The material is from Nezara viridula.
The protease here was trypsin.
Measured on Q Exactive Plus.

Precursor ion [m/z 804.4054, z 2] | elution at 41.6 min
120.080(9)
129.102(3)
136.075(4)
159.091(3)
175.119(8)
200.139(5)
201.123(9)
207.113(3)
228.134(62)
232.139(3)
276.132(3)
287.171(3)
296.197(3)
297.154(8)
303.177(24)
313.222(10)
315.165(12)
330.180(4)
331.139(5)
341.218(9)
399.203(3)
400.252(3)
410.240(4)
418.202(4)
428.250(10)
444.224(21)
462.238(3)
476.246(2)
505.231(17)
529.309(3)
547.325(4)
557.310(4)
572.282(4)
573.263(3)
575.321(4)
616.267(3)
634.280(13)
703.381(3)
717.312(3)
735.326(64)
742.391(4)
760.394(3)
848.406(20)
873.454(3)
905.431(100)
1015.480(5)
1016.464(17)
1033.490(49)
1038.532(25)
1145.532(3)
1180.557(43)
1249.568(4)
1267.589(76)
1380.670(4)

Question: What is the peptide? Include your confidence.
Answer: GGLLSFQGITESDAGR 99%

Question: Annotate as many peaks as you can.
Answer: imm F 120.080, y1 175.119, a3 200.139, internal LS 201.123, b3 228.134, y2 232.139, internal FQ 276.132, y3 303.177, a4 313.222, b4 341.218, a5 400.252, b5-H2O 410.240, y4 418.202, b5 428.250, internal LSFQ 476.246, y5 505.231, a6 547.325, b6-H2O 557.310, b6 575.321, y6-H2O 616.267, y6 634.280, b7 703.381, y7-H2O 717.312, y7 735.326, b8-H2O 742.391, b8 760.394, y8 848.406, y9 905.431, y10-H2O 1015.480, y10-NH3 1016.464, y10 1033.490, y11 1180.557, y12-H2O 1249.568, y12 1267.589, y13 1380.670

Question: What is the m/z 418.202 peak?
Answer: The identity of the m/z 418.202 peak is y4: the last 4 residues (DAGR), charge 1+.

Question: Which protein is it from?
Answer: Basement membrane-specific heparan sulfate proteoglycan core protein (NEZAVI_LOCUS5247, A0A9P0EID5), residues 2903 to 2918.

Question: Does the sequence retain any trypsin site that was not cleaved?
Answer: No site was missed.

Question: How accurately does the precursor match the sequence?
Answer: A theoretical m/z of 804.4048 puts the error at +0.7 ppm.